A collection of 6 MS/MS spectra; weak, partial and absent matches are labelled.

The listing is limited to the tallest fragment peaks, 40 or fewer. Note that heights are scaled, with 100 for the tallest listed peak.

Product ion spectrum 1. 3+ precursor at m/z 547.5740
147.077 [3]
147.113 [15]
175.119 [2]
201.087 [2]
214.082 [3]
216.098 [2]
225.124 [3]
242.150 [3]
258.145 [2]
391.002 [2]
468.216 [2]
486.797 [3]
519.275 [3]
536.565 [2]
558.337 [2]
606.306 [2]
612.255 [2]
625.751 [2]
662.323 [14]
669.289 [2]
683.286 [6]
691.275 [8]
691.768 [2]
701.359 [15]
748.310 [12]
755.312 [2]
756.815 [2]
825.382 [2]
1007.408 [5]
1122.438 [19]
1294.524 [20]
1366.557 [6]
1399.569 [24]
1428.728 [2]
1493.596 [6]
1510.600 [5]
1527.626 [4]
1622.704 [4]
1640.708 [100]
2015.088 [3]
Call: LQGQLEQGDDTAAEK + a calcium ion in place of two protons (+37.947 Da) (site open) - uncertain, 40%
Precursor neutral mass: 1639.700 Da
Peak identities:
147.113: y(1)
225.124: b(2)-17
242.150: b(2)
258.145: y(2)-18
519.275: y(5)
691.275: y(13)-18(2+)
691.768: y(13)-17(2+)
755.312: y(14)-18(2+)
1007.408: b(9)
1122.438: b(10)
1294.524: b(12)
1399.569: y(13)
1510.600: y(14)-17
1527.626: y(14)
1640.708: precursor

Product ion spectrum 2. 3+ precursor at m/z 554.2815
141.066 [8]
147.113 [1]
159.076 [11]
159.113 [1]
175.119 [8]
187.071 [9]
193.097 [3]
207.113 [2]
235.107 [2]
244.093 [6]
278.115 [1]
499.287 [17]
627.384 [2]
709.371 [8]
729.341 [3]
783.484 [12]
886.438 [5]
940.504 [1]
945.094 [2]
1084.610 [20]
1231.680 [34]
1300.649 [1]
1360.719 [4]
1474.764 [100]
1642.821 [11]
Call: GEGGEFSVDRPIIER - secure, 99%
Elemental formula: C71H113N21O25
Precursor mass error: +0.6 ppm
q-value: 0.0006
Precursor neutral mass: 1659.823 Da
Peak identities:
159.076: a(2)
175.119: y(1)
187.071: b(2)
207.113: internal FS-28
235.107: internal FS
244.093: b(3)
627.384: y(5)
709.371: y(12)(2+)
783.484: y(6)
1084.610: y(9)
1231.680: y(10)
1360.719: y(11)
1474.764: y(13)

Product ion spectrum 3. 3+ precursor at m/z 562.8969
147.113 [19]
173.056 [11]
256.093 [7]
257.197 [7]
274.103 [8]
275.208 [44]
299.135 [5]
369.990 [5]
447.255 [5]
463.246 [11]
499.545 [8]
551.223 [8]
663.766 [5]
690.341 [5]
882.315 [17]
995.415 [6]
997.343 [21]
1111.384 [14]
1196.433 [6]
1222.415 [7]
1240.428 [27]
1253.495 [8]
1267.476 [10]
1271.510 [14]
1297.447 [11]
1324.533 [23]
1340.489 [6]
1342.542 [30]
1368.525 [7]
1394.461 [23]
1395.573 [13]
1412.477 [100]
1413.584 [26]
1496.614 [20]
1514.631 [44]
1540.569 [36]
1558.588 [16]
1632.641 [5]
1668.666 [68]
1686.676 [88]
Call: GDTAAALEDDNEGDKK, carrying a calcium ion in place of two protons (+37.947 Da) at an undetermined site - probable, 90%
Precursor neutral mass: 1685.669 Da
Peak identities:
147.113: y(1)
173.056: b(2)
256.093: b(3)-18
257.197: y(2)-18
274.103: b(3)
275.208: y(2)
447.255: y(4)
690.341: y(6)
882.315: b(9)
997.343: b(10)
1111.384: b(11)
1222.415: b(12)-18
1240.428: b(12)
1253.495: y(11)-18
1271.510: y(11)
1297.447: b(13)
1324.533: y(12)-18
1342.542: y(12)
1394.461: b(14)-18
1395.573: y(13)-18
1412.477: b(14)
1413.584: y(13)
1496.614: y(14)-18
1514.631: y(14)
1540.569: b(15)
1686.676: precursor

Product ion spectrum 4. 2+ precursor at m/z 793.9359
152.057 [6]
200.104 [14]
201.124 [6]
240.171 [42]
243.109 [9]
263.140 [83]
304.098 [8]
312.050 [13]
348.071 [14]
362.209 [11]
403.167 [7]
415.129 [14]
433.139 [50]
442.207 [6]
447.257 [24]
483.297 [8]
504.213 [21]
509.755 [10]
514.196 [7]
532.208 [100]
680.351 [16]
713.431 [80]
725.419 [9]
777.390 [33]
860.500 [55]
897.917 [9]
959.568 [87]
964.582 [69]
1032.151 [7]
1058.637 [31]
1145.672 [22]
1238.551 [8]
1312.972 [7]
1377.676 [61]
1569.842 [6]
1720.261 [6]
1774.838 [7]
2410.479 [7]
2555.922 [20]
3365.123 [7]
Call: AQNQSVVFPQITVR - probable, 90%
Elemental formula: C70H115N21O21
Precursor mass error: -0.2 ppm
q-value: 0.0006
Precursor neutral mass: 1585.857 Da
Peak identities:
200.104: b(2)
442.207: b(4)
713.431: y(6)
860.500: y(7)
959.568: y(8)
1058.637: y(9)
1145.672: y(10)

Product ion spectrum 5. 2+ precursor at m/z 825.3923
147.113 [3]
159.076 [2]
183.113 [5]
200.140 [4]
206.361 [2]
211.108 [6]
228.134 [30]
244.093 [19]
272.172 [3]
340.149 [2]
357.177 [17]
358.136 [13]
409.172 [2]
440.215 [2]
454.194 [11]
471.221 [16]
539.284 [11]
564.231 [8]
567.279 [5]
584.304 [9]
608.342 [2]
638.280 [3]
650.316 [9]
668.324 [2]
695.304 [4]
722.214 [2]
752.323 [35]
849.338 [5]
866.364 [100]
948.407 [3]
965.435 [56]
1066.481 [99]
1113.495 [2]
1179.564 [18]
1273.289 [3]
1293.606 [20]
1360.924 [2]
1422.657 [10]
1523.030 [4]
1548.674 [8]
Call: LNENLTVNGGGW(diox)SEK - probable, 85%
Elemental formula: C69H108N20O27
Precursor mass error: +0.5 ppm
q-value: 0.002
Precursor neutral mass: 1648.770 Da
Peak identities:
147.113: y(1)
200.140: a(2)
211.108: b(2)-17
228.134: b(2)
244.093: internal NE
340.149: b(3)-17
357.177: b(3)
358.136: internal NEN
454.194: b(4)-17
471.221: b(4)
564.231: y(4)-17
567.279: b(5)-17
584.304: b(5)
638.280: y(5)
668.324: b(6)-17
695.304: y(6)
752.323: y(7)
849.338: y(8)-17
866.364: y(8)
948.407: y(9)-17
965.435: y(9)
1066.481: y(10)
1179.564: y(11)
1293.606: y(12)
1422.657: y(13)

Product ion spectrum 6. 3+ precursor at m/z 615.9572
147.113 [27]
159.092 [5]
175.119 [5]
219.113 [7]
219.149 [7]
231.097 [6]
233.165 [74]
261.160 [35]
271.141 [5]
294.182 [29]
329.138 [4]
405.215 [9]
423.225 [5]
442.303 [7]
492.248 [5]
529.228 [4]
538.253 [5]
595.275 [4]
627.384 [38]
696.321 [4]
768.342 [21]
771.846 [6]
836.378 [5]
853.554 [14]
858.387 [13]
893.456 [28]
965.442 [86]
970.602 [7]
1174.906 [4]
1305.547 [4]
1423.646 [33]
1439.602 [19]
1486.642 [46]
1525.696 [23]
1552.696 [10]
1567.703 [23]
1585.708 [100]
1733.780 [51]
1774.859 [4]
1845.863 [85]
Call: LFVGNLPADITEDEFK plus a calcium ion in place of two protons (+37.947 Da), site not determined - probable, 90%
Precursor neutral mass: 1844.850 Da
Peak identities:
147.113: y(1)
231.097: internal TE
233.165: a(2)
261.160: b(2)
271.141: internal VGN
294.182: y(2)
405.215: y(3)-18
423.225: y(3)
538.253: y(4)
768.342: y(6)
858.387: y(15)-17(2+)
965.442: b(9)
1423.646: b(13)
1486.642: y(13)
1552.696: b(14)
1567.703: y(14)-18
1585.708: y(14)
1845.863: precursor

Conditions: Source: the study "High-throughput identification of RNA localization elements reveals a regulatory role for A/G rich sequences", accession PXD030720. Organism: Mus musculus. The study identifies RNA sequence elements in mouse 3′ UTRs that direct transcripts to neurites, using a massively parallel reporter assay in neuronal cell lines. Proteins binding the identified localization elements were found by pull-down with desthiobiotinylated RNA probes from lysates of differentiated CAD or N2a cells, followed by LC-MS/MS. Protein cleavage by trypsin. The mass spectrometer used for acquisition was Q Exactive HF. These are deconvoluted peaks, so an ion of higher charge, the precursor included, can appear at its 1+ m/z.